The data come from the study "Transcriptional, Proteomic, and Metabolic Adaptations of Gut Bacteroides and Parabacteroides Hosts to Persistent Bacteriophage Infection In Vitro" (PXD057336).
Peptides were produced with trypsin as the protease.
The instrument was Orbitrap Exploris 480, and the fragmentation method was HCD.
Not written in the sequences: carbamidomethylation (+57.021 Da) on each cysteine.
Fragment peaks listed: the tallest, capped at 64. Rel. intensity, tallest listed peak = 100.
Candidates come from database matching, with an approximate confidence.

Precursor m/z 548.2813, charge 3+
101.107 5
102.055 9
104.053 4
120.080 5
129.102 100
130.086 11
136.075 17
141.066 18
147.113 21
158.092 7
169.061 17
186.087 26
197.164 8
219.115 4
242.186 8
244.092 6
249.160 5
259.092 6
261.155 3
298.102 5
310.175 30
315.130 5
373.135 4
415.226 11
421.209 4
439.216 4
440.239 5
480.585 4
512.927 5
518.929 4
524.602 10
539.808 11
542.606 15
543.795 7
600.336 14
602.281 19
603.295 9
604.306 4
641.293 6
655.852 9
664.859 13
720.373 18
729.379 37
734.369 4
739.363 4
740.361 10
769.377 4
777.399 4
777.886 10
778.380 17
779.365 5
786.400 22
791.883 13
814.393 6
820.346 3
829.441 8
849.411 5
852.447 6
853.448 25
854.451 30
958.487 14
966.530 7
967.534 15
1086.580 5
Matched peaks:
147.113: y1
310.175: y2
439.216: y3
602.281: y4
829.441: y6
415.226: y6²⁺
958.487: y7
1086.580: y8
543.795: y8²⁺
600.336: y9²⁺
664.859: y10²⁺
729.379: y11²⁺
786.400: y12²⁺
524.602: y12³⁺
186.087: b2
315.130: b3
814.393: b7
129.102: y1-H2O
130.086: y1-NH3
421.209: y3-H2O
655.852: y10-H2O²⁺
720.373: y11-H2O²⁺
777.399: y12-H2O²⁺
777.886: y12-NH3²⁺
169.061: b2-NH3
298.102: b3-NH3
158.092: a2
542.606: precursor-NH3³⁺
242.186: int LK
244.092: int NE
259.092: int EE
373.135: int NEE
101.107: immonium K
102.055: immonium E
136.075: immonium Y
Suggested sequence: ANEELKEVKYEYK 0.99
Calculated monoisotopic mass: 1641.8250 Da | Mass error: -1.8 ppm | Share of listed intensity explained: 67% | Bonds covered: 11 of 12 | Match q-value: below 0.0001 | Protein match: N5-carboxyaminoimidazole ribonucleotide mutase (purE, A0A412Y7R3) | Position in protein: 155-167